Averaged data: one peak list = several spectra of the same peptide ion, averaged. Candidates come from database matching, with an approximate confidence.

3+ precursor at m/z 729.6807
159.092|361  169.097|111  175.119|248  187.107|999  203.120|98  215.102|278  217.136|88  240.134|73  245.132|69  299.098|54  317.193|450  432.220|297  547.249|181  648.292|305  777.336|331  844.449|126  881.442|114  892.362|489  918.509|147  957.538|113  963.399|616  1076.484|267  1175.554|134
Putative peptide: DVGSYVLFMVIADETDDAAR
Conf.: 0.99
PTMs: none
Molecular formula: C95H147N23O34S
Share of listed intensity explained: 79%
Bonds covered: 12 of 19
Source protein: Pyrimidine monooxygenase RutA (rutA, P75898)
Position in protein: 253-272
Peaks accounted for: 175.119 [y1], 317.193 [y3], 432.220 [y4], 547.249 [y5], 648.292 [y6], 777.336 [y7], 892.362 [y8], 963.399 [y9], 1076.484 [y10], 1175.554 [y11], 215.102 [b2], 881.442 [b8], 187.107 [a2]

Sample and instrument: The analysed material came from Escherichia coli. Ion dissociation was performed by HCD.